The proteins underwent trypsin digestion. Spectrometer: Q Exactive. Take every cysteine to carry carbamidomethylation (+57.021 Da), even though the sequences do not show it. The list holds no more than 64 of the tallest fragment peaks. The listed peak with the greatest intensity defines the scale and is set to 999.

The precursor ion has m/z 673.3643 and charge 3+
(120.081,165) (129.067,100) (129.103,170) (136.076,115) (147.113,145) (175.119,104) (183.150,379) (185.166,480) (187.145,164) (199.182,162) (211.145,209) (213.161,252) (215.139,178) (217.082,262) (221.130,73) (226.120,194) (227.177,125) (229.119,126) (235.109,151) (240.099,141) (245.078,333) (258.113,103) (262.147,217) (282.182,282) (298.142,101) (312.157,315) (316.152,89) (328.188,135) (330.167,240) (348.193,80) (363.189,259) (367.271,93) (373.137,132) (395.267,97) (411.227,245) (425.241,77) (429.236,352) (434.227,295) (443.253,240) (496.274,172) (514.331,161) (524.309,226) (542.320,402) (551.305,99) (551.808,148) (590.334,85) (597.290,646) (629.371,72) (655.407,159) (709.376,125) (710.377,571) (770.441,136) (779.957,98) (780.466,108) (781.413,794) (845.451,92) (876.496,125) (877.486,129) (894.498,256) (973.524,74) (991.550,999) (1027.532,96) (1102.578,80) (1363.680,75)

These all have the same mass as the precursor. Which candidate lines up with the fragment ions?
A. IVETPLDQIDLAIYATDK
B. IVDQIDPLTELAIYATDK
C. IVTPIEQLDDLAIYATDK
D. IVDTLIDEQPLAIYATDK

(D)
Matches (b and y ions) = 9 for A, 9 for B, 8 for C and 16 for D.

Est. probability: 99%
Identified fragments: y1 = 147.113, y3 = 363.189, y4 = 434.227, y5 = 597.290, y6 = 710.377, y7 = 781.413, y8 = 894.498, y9 = 991.550, y9++ = 496.274, y12 = 1363.680, b2 = 213.161, b3 = 328.188, b4 = 429.236, b5 = 542.320, b6 = 655.407, b9 = 1027.532, y1-H2O = 129.103, y10-NH3 = 1102.578, y10-H2O++ = 551.305, b4-H2O = 411.227, b5-H2O = 524.309, a2 = 185.166, internal-PL-CO = 183.150, internal-TL-CO = 187.145, internal-LI-CO = 199.182, internal-PL = 211.145, internal-TL = 215.139, internal-DT = 217.082, internal-QP = 226.120, internal-LI = 227.177, internal-ID = 229.119, internal-YA = 235.109, internal-DE = 245.078, internal-PLA = 282.182, internal-VDT-H2O = 298.142, internal-DTL-H2O = 312.157, internal-VDT = 316.152, internal-DTL = 330.167, internal-AIY = 348.193, internal-DEQ = 373.137, internal-PLAI = 395.267, internal-DTLI = 443.253, internal-PLAIYA = 629.371, immonium Y = 136.076